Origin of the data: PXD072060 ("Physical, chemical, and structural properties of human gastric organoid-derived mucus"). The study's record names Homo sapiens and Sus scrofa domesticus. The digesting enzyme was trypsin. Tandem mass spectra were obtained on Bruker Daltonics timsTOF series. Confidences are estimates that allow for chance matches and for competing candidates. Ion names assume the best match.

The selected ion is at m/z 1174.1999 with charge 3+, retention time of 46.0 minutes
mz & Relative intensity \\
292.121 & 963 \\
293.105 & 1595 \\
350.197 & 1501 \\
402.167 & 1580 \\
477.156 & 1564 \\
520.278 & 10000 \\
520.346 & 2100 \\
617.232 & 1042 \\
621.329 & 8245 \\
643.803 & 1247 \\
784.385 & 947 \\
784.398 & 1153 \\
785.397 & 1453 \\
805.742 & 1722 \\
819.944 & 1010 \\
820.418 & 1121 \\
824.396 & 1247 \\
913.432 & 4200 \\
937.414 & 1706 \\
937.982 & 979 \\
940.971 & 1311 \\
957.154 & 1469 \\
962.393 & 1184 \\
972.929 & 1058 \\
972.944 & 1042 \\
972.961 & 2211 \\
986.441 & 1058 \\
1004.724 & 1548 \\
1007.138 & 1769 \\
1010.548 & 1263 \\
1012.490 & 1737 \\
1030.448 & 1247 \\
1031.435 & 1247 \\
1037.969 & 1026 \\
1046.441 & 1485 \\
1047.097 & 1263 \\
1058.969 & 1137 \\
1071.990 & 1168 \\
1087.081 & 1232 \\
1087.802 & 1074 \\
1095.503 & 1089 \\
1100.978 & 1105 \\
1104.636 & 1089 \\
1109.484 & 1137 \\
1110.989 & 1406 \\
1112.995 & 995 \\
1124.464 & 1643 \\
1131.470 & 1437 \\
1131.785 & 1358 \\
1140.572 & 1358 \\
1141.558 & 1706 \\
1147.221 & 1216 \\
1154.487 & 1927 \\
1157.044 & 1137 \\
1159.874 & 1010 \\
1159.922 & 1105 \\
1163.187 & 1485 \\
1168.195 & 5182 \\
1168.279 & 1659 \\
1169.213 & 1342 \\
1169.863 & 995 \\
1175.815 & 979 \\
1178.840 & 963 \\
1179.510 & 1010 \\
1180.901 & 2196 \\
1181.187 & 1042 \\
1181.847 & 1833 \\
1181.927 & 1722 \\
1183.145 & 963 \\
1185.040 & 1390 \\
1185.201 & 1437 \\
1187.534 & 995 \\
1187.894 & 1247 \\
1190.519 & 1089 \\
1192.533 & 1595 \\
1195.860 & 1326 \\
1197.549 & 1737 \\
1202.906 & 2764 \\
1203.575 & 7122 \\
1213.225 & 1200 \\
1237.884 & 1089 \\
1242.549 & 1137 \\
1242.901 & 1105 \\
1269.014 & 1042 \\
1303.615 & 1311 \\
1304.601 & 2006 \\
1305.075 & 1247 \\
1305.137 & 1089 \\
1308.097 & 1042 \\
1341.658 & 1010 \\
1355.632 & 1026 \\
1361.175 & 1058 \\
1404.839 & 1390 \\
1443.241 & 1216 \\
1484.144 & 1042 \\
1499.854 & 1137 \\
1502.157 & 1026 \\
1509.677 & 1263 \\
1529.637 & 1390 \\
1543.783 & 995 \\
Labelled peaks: 402.167: internal-TDNA | 520.278: y4 | 621.329: y5 | 643.803: y10-NH3 2+ | 784.385: y6 | 824.396: y14 2+ | 913.432: y7 | 937.414: b18 2+ | 972.929: b19 2+ | 1012.490: y8 | 1030.448: b20 2+ | 1058.969: b21 2+ | 1100.978: b22-NH3 2+ | 1109.484: b22 2+ | 1140.572: y9 | 1168.195: precursor-H2O 3+ | 1192.533: y20 2+ | 1303.615: y10 | 1304.601: b25 2+
ID: AHIAN(+0.98)PSGASTEC(+57.02)FVTDNADGTYQVEYTPFEK
P(correct): 0.50
Other contenders: AHIANPSGASTEC(+57.02)FVTDN(+0.98)ADGTYQVEYTPFEK, 0.20; AHIANPSGASTEC(+57.02)FVTDNADGTYQVEYTPFEK with an M+1 precursor, 0.05
Measured neutral mass: 3519.578 Da